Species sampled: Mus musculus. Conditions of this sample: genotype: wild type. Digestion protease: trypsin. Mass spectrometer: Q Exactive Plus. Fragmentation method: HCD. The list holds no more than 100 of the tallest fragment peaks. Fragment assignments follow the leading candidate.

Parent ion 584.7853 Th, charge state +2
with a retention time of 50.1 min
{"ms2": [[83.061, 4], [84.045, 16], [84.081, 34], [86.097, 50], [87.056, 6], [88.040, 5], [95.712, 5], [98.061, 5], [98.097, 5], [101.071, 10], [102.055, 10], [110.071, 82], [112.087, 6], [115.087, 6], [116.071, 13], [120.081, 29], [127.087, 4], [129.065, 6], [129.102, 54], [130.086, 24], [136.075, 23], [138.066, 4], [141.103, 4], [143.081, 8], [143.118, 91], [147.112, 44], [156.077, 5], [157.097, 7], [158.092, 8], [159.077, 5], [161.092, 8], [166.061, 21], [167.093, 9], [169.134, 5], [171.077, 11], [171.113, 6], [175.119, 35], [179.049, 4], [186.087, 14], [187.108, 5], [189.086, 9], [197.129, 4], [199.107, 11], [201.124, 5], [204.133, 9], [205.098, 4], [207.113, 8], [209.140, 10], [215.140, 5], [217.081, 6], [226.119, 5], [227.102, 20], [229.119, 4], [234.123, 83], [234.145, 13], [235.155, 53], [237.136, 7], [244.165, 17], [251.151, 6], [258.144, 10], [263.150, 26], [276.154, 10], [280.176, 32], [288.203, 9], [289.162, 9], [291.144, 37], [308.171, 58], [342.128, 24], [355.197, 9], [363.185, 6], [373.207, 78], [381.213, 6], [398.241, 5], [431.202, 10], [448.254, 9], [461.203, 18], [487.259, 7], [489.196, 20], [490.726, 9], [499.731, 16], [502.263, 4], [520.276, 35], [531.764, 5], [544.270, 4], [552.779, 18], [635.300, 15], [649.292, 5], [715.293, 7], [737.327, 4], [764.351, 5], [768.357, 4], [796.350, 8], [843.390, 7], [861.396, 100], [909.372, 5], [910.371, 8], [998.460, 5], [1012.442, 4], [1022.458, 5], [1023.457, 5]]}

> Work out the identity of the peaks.
84.045 (immonium E-18), 84.081 (immonium K-17), 86.097 (immonium L/I), 88.040 (immonium D), 102.055 (immonium E), 110.071 (immonium H), 120.081 (immonium F), 129.102 (y_1-18), 130.086 (y_1-17), 143.118 (a_1), 147.112 (y_1), 171.113 (b_1), 199.107 (internal PE-28), 227.102 (internal PE), 258.144 (y_2-18), 276.154 (y_2), 280.176 (a_2), 308.171 (b_2), 342.128 (internal PED), 355.197 (y_3-18), 373.207 (y_3), 431.202 (y_7(2+)), 489.196 (internal PEDF), 490.726 (y_8-18(2+)), 499.731 (y_8(2+)), 502.263 (y_4-18), 520.276 (y_4), 635.300 (y_5), 649.292 (b_5), 715.293 (internal PEDFPE), 764.351 (y_6), 843.390 (y_7-18), 861.396 (y_7), 998.460 (y_8), 1022.458 (b_8), 1023.457 (b_8+i)

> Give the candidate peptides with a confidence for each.
[+57.0215]-LHPEDFPEK
Match confidence: 0.90

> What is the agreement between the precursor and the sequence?
The calculated value is m/z 584.7853, and the resulting error is 0.0 ppm.